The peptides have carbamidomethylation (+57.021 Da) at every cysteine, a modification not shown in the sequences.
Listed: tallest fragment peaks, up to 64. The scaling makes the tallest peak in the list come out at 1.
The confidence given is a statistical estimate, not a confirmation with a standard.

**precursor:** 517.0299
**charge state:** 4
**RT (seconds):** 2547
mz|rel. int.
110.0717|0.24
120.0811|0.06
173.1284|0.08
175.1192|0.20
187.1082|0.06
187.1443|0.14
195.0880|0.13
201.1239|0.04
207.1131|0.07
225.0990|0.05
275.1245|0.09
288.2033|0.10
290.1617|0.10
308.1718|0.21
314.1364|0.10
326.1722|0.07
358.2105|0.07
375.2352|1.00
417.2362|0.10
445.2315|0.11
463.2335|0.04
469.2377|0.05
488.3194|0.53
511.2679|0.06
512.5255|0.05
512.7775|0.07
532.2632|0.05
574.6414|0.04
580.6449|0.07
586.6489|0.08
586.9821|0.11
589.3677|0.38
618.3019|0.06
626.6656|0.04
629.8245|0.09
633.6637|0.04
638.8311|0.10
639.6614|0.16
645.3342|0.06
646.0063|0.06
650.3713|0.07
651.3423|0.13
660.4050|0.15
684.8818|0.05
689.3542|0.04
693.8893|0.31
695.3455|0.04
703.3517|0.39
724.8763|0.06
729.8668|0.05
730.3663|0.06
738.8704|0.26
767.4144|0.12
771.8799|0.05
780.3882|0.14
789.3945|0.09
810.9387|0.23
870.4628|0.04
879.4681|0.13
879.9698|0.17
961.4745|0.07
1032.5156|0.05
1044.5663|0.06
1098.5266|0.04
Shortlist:
1) LGHHSFSVRPGTEATISIR (confident, 99%)
Modified residues: none; Share of listed intensity explained: 82%; Bonds covered: 14 of 18; Protein match: Epithelial sodium channel subunit delta (SCNN1D, P51172); Species: Homo sapiens; Measured neutral mass: 2064.090 Da
Explained peaks: 175.1192 [y1]; 288.2033 [y2]; 375.2352 [y3]; 488.3194 [y4]; 589.3677 [y5]; 660.4050 [y6]; 1044.5663 [y10]; 650.3713 [y12²⁺]; 693.8893 [y13²⁺]; 810.9387 [y15²⁺]; 879.4681 [y16²⁺]; 586.6489 [y16³⁺]; 651.3423 [y18³⁺]; 308.1718 [b3]; 445.2315 [b4]; 532.2632 [b5]; 511.2679 [b9²⁺]; 638.8311 [b12²⁺]; 703.3517 [b13²⁺]; 469.2377 [b13³⁺]; 738.8704 [b14²⁺]; 789.3945 [b15²⁺]; 358.2105 [y3-NH3]; 684.8818 [y13-H2O²⁺]; 870.4628 [y16-H2O²⁺]; 290.1617 [b3-H2O]; 629.8245 [b12-H2O²⁺]; 729.8668 [b14-H2O²⁺]; 780.3882 [b15-H2O²⁺]; 417.2362 [a4]; 512.5255 [precursor-H2O⁴⁺]; 512.7775 [precursor-NH3⁴⁺]; 173.1284 [IS-CO internal]; 187.1082 [SV internal]; 195.0880 [GH internal]; 201.1239 [IS internal]; 225.0990 [HS internal]; 275.1245 [HH internal]; 110.0717 [imm(H)]; 120.0811 [imm(F)]; 586.9821 [y16³⁺ 13C]; 730.3663 [b14-H2O²⁺ 13C]; 879.9698 [y16²⁺ 13C]

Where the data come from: The sample derives from Homo sapiens. The experiment used HCD for fragmentation.